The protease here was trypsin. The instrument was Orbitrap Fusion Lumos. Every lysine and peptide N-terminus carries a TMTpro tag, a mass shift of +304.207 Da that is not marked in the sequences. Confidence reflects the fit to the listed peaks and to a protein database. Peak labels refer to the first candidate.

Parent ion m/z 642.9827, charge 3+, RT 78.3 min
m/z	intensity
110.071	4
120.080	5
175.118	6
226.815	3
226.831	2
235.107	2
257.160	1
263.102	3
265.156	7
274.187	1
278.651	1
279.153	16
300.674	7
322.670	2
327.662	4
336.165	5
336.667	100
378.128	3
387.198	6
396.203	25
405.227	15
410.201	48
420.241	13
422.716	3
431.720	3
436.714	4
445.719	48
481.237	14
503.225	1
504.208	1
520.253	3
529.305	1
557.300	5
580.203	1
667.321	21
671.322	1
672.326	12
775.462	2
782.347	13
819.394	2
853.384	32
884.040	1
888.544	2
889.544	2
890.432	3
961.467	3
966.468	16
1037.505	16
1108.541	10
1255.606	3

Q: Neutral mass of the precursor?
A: That works out to 1925.926 Da: (m/z − 1.00728) × 3.

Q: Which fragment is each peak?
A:
mz,ion
110.071,immonium H
120.080,immonium F
175.118,y1
235.107,int(DF-CO)
257.160,y2-NH3
263.102,int(DF)
274.187,y2
279.153,b2²⁺
327.662,b3-H2O²⁺
336.667,b3²⁺
378.128,int(DFD)
405.227,y3
410.201,b4²⁺
420.241,b1
436.714,b5-H2O²⁺
445.719,b5²⁺
481.237,b6²⁺
503.225,y4-NH3
520.253,y4
529.305,a2
557.300,b2
667.321,y5
672.326,b3
782.347,y6
819.394,b4
853.384,y7
890.432,b5
961.467,b6
966.468,y8
1037.505,y9
1108.541,y10
1255.606,y11

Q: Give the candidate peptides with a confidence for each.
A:
#1 DHDFAAIADFDMVR	secure, 99%

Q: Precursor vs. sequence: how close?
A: Calculated m/z 642.9828 implies an error of -0.2 ppm.